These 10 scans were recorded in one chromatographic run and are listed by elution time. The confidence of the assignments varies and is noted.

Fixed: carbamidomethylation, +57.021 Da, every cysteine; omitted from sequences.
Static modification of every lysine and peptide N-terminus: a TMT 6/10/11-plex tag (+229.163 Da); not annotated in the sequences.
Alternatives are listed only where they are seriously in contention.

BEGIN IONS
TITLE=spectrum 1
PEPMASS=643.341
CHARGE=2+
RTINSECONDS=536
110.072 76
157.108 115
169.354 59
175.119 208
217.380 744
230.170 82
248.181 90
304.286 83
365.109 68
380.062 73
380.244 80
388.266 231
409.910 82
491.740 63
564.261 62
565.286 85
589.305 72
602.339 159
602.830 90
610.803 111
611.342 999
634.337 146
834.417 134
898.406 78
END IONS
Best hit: no peptide assigned

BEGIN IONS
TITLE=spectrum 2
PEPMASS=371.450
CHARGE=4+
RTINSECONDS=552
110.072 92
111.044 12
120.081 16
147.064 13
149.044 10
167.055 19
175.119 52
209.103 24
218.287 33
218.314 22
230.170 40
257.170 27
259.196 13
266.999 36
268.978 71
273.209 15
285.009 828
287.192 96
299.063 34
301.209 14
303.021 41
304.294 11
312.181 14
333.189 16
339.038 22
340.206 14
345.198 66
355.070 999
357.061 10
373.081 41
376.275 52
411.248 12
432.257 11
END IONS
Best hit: DPHLNEHVHR
Match probability: 40%
Also possible: nothing close
Labelled peaks:
- imm H, 110.072
- y1, 175.119
- cleaved tag, 230.170
- y2, 312.181
- b1, 345.198
- y3, 411.248

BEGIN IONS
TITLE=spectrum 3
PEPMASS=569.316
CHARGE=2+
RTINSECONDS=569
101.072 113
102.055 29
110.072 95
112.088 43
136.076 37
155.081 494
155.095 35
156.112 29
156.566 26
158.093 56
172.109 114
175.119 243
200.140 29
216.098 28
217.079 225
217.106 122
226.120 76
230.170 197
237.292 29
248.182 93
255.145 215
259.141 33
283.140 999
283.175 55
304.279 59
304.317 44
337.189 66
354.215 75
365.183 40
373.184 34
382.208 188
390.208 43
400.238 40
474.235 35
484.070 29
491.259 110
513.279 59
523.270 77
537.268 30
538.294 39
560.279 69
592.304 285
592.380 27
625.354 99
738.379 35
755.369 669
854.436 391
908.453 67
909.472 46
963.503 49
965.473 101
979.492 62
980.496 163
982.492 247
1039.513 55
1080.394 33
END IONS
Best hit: none found

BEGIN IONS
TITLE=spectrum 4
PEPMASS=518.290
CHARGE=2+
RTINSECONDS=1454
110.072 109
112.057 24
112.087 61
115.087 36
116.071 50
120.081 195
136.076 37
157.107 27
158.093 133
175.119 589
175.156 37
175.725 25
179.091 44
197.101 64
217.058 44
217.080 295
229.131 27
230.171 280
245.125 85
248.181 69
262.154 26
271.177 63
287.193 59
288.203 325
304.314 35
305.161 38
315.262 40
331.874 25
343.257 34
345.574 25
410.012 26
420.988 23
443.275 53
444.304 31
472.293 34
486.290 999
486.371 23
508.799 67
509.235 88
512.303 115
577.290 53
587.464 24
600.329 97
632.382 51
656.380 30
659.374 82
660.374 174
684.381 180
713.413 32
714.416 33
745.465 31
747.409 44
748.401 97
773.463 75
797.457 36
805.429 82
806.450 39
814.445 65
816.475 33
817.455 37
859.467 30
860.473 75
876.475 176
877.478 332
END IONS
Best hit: not identified

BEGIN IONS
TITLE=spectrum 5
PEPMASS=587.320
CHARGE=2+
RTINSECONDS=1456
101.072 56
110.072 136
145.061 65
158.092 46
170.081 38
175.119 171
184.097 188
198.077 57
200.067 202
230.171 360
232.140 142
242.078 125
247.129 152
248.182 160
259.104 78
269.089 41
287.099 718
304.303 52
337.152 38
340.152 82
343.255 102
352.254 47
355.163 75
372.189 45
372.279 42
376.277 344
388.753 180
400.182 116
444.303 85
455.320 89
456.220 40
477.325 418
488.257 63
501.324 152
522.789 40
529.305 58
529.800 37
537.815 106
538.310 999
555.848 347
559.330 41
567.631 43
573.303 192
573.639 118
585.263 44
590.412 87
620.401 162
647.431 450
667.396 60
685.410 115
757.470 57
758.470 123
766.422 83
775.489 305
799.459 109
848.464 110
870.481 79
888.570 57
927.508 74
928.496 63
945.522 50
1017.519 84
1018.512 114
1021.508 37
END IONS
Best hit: unidentified

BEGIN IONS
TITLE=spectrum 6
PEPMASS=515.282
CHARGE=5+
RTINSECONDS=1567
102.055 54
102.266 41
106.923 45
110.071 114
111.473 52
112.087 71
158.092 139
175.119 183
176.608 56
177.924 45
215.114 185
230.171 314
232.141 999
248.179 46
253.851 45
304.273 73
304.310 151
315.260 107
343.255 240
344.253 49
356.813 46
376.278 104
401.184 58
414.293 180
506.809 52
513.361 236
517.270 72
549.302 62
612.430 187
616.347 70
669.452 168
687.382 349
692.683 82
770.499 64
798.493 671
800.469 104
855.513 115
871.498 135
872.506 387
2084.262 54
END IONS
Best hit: not identified

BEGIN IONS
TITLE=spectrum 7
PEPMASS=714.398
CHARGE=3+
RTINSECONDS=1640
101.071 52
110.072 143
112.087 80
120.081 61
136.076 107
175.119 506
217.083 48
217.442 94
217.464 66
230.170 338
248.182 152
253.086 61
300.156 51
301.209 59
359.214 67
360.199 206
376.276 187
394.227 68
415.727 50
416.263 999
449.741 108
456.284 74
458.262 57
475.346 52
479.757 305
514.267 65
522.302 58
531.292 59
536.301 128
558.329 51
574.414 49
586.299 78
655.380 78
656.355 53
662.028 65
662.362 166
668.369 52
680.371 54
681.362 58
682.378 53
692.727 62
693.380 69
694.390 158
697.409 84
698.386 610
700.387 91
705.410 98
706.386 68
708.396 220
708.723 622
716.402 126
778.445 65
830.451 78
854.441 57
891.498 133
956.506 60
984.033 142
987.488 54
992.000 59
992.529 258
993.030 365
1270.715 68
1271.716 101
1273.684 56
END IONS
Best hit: unknown

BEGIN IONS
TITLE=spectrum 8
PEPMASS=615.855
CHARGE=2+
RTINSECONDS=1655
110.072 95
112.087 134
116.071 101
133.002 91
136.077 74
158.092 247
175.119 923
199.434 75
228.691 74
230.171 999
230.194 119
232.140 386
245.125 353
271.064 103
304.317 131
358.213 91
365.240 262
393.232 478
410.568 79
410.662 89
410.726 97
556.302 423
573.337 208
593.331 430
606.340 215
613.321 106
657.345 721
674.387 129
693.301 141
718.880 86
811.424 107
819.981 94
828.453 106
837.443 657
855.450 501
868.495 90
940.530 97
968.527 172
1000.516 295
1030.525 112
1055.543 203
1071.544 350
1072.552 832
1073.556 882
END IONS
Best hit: none found

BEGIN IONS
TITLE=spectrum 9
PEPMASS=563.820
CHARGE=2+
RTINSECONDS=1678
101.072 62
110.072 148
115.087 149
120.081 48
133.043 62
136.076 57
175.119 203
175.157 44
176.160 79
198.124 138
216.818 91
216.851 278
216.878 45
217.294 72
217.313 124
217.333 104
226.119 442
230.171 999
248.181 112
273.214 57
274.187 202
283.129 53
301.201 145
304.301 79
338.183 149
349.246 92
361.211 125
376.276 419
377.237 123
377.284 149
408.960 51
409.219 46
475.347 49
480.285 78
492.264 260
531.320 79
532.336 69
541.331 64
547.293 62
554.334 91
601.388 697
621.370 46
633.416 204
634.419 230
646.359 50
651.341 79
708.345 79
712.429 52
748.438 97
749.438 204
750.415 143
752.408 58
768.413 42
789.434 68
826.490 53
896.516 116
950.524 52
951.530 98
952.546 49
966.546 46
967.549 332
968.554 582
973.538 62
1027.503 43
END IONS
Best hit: no confident match

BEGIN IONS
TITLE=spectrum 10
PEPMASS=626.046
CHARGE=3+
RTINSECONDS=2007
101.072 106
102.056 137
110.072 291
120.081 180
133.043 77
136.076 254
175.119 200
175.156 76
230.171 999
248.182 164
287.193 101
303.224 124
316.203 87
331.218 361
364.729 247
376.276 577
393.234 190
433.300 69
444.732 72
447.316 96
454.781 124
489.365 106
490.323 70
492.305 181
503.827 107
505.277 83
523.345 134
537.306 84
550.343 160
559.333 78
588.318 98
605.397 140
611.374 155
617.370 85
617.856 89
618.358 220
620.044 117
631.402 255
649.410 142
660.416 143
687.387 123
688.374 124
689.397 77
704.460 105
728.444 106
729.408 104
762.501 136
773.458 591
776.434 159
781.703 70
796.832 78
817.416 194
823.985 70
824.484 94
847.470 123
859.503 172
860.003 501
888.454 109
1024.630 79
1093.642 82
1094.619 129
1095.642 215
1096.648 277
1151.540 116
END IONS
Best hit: TPEAIELCKK
Match probability: 45%
Also possible: nothing close
Labelled peaks:
- imm E, 102.056
- imm C(cam), 133.043
- cleaved tag, 230.171
- a1, 303.224
- b1, 331.218
- y1, 376.276
- y4++, 503.827
- parent-H2O+++, 620.044
- y7++, 660.416
- y9++, 773.458

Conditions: Sample: Rattus norvegicus. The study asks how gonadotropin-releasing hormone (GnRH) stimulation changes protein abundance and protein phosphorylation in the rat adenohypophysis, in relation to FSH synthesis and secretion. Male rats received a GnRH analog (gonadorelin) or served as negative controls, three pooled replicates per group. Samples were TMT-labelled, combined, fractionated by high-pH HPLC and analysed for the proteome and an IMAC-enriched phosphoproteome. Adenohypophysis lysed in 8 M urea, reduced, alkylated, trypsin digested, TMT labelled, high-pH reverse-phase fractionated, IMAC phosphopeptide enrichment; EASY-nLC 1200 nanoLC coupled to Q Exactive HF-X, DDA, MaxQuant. Experimental condition: material: adenohypophysis; multiplexed conditions: negative control and GnRH (gonadorelin) treated. Protein digestion was performed with trypsin. Ions fragmented via HCD.